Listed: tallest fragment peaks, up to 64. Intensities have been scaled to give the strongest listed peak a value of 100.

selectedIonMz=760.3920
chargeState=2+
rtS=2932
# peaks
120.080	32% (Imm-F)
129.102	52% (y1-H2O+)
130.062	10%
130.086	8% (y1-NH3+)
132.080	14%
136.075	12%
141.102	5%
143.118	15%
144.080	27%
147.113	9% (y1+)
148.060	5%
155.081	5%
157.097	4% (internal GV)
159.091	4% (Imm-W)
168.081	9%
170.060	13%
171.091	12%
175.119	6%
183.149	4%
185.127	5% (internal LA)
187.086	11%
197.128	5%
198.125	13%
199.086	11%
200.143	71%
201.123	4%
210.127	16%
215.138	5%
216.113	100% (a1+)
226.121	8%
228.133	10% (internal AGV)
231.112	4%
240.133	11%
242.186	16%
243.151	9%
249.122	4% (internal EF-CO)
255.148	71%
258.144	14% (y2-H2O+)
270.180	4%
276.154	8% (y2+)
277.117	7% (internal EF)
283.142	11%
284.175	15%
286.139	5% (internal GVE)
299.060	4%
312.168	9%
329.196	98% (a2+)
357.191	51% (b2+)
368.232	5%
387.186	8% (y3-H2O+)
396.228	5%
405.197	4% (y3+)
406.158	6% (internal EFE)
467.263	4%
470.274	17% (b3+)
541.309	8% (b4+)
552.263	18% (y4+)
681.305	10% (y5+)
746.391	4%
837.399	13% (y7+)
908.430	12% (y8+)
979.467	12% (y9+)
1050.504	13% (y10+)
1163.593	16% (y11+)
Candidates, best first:
1. (cam)-WLLAAAGVEFEEK	60%
2. another sequence or form	40%

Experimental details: Experimental condition: genotype: wild type. Proteolytic enzyme: trypsin. Dissociation method: HCD.